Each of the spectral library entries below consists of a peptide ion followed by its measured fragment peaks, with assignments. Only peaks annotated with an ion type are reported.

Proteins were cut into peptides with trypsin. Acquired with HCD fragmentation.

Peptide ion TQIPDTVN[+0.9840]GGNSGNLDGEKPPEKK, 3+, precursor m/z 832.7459
1) (202.118,47) "a2"
2) (212.103,36) "b2-H2O"
3) (213.087,104) "b2-NH3"
4) (227.102,34) "int(PE)"
5) (228.134,40) "int(NL)"
6) (230.113,1000) "b2"
7) (275.207,39) "y2"
8) (296.123,47) "int(PDT-H2O)"
9) (314.134,105) "int(PDT)"
10) (324.154,22) "int(PPE)"
11) (343.197,285) "b3"
12) (355.198,21) "int(EKP)"
13) (452.249,77) "int(EKPP)"
14) (501.302,42) "y4"
15) (528.229,53) "int(PDTVN[+0.9840])"
16) (580.344,38) "y5-H2O"
17) (598.354,232) "y5"
18) (718.679,66) "y21+++"
19) (726.448,32) "y6"
20) (756.376,62) "y22+++"
21) (756.709,96) "y22+++ M+1"
22) (813.906,48) "y16++"
23) (814.407,57) "y16++ M+1"
24) (871.420,73) "y17++"
25) (912.511,81) "y8"
26) (920.948,50) "y18++"
27) (971.475,52) "y19++"
28) (1027.543,32) "y9"
29) (1028.995,26) "y20++"
30) (1068.515,61) "y21-H2O++"
31) (1077.516,732) "y21++"
32) (1134.061,110) "y22++"
33) (1626.810,33) "y16"
34) (1741.838,29) "y17"
Confidence: 0.95